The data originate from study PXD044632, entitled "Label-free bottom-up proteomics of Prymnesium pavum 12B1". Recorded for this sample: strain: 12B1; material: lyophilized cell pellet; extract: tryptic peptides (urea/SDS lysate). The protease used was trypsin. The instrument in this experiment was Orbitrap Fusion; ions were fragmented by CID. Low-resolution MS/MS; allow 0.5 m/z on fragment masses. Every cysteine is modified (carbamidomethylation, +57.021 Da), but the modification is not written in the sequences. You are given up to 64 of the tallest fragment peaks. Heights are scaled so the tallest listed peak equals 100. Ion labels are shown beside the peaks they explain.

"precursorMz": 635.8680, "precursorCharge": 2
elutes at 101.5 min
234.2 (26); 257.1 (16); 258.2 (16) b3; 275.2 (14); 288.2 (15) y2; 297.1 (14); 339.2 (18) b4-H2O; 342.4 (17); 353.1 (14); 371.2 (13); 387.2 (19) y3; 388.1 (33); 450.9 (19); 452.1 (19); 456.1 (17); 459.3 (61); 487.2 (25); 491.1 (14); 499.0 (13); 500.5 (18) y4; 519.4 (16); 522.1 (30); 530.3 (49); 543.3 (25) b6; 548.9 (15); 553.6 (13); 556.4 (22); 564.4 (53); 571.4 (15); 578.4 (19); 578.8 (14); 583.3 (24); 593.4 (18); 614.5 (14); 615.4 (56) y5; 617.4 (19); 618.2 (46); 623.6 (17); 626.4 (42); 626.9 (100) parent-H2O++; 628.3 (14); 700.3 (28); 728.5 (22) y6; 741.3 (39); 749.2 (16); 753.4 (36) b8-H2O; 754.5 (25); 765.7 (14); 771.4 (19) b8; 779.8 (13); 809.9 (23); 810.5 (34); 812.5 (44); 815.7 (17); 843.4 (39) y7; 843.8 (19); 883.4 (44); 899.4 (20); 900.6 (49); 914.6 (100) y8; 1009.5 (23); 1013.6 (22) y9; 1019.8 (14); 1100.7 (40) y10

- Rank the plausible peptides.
  IGSVADLDLVLR - 0.99

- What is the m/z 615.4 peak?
  m/z 615.4, ion y5, the last 5 residues (DLVLR), charge 1+.